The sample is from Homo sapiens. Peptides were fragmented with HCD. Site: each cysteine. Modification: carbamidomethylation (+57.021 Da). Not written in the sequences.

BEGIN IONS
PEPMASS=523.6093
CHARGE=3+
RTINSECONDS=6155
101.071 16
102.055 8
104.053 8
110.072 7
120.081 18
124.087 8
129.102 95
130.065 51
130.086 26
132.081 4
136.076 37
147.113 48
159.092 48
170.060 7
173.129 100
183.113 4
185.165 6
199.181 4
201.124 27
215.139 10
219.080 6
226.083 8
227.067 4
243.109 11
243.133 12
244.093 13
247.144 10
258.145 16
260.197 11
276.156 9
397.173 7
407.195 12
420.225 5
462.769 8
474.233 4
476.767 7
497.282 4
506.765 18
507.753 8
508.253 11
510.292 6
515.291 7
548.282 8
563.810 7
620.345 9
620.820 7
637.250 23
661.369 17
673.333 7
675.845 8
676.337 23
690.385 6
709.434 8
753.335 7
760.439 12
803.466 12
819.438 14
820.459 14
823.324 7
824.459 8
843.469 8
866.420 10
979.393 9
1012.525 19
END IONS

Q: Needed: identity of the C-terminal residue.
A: Lysine (K)

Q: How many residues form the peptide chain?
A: Its length is 14 residues.

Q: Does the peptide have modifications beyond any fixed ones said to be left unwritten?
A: No reportable modification.

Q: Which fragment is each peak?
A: 147.113 is y1, 260.197 is y2, 709.434 is y6, 824.459 is y7, 1012.525 is y9, 506.765 is y9²⁺, 620.820 is y11²⁺, 201.124 is b2, 129.102 is y1-H2O, 130.086 is y1-NH3, 675.845 is y12-H2O²⁺, 676.337 is y12-NH3²⁺, 183.113 is b2-H2O, 173.129 is a2, 101.071 is imm. Q, 104.053 is imm. M, 110.072 is imm. H

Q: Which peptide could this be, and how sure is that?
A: SLQDIGMDHQALLK
Reliability: 0.99

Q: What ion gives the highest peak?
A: Peak m/z 173.129 -> a2: the first 2 residues (SL), charge 1+, minus CO.